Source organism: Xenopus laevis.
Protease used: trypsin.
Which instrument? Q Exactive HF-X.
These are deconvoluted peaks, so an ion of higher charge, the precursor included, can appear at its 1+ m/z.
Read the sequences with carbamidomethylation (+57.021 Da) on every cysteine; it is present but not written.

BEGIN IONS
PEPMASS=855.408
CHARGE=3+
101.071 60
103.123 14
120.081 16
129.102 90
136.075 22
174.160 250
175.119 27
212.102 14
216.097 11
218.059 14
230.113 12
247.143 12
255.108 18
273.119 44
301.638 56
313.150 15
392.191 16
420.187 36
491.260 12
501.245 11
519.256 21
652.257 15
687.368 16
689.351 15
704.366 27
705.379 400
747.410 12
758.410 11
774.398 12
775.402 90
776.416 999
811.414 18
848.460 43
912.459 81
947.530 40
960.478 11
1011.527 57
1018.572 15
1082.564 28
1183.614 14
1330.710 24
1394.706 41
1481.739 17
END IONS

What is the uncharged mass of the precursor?
(m/z − 1.00728) × 3 = 2563.202 Da.

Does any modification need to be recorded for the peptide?
Yes, oxidation on M19.

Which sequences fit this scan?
{"GSQFVYGDTQSPNTAVTQM(+15.99)TFLR": "firm"}

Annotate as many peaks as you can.
y1 = 175.119, y6 = 811.414, y7 = 912.459, y8 = 1011.527, y9 = 1082.564, y10 = 1183.614, y12 = 1394.706, y13 = 1481.739, b3 = 273.119, b4 = 420.187, b5 = 519.256, y6-CH4SO = 747.410, y7-CH4SO = 848.460, y8-CH4SO = 947.530, y9-CH4SO = 1018.572, y12-CH4SO = 1330.710, b3-H2O = 255.108, b5-H2O = 501.245, a4 = 392.191, a5 = 491.260, Imm-Q = 101.071, Imm-F = 120.081, Imm-Y = 136.075

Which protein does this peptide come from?
Collagen alpha-1(II) chain (col5a2.L, A0A8J0TVM2), residues 1361 to 1383 (not unique: other genes encoding it, 1).

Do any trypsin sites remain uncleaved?
It has none.

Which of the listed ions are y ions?
y1, y6, y7, y8, y9, y10, y12 and y13.